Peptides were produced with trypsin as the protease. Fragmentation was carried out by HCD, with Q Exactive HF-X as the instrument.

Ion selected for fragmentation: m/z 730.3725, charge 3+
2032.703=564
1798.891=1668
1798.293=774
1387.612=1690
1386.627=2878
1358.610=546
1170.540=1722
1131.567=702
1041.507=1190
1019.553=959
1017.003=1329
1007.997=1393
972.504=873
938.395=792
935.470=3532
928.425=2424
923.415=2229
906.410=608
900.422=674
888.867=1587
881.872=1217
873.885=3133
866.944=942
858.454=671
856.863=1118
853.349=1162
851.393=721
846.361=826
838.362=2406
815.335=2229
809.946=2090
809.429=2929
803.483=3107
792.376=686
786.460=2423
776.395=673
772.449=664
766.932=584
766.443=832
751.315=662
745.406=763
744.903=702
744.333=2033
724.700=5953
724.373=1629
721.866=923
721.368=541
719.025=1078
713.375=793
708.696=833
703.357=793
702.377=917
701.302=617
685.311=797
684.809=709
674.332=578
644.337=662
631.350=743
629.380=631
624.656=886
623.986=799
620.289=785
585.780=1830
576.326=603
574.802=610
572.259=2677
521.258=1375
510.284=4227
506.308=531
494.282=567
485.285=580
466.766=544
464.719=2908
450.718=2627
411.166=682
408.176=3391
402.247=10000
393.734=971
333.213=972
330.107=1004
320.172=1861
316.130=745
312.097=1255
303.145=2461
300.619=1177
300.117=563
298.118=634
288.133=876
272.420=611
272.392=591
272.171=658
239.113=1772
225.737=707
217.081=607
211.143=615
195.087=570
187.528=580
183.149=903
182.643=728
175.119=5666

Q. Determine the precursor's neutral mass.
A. 2188.096 Da; that is (m/z − 1.00728) times 3.

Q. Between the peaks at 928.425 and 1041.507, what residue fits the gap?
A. Subtraction gives 113.082, which matches the residue mass of leucine or isoleucine (L/I) (113.084).

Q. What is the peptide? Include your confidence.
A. YRHDENILESEPIVYRR
Certainty: 99%

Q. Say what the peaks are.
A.
y1 175.12
int PI-CO 183.15
int PI 211.14
int ES 217.08
b2-NH3 303.15
b2 320.17
y6-NH3²⁺ 393.73
y6²⁺ 402.25
b6²⁺ 408.18
b7²⁺ 464.72
y7²⁺ 466.77
y3 494.28
y8²⁺ 510.28
b8²⁺ 521.26
b4 572.26
y9²⁺ 574.80
y4-NH3 576.33
b9²⁺ 585.78
b10-H2O²⁺ 620.29
y15³⁺ 623.99
y10²⁺ 631.35
b11-H2O²⁺ 684.81
b11-NH3²⁺ 685.31
b5 701.30
p-H2O³⁺ 724.37
p-NH3³⁺ 724.70
y12²⁺ 744.90
y12²⁺ 13C 745.41
y6-NH3 786.46
y6 803.48
y13²⁺ 809.43
b6 815.34
y14²⁺ 866.94
b7 928.43
y15²⁺ 935.47
b16²⁺ 1008.00
y8 1019.55
b8 1041.51
y9-NH3 1131.57
b9 1170.54
b11 1386.63